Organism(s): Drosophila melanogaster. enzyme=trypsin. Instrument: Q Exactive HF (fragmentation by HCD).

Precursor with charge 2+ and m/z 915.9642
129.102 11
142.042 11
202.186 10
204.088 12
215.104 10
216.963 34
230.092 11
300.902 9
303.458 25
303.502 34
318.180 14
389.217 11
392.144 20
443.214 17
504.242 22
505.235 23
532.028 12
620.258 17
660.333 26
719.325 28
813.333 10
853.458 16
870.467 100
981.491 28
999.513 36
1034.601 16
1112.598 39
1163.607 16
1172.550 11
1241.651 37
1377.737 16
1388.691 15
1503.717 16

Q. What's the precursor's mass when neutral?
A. First m/z − 1.00728, then × 2: 1829.914 Da.

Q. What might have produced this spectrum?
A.
1. VDIDFEIEPLGVDANGK (very high)

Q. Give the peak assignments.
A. y3 at 318.180; y4 at 389.217; y5 at 504.242; y7 at 660.333; y9 at 870.467; y10 at 999.513; y11 at 1112.598; y12 at 1241.651; y13 at 1388.691; y14 at 1503.717; b2 at 215.104; b4 at 443.214; b6 at 719.325; y1-H2O at 129.102; y10-H2O at 981.491; internal DFE at 392.144

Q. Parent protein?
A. Cytoplasmic aconitate hydratase (Irp-1A, Q9NFX3), residues 579 to 595.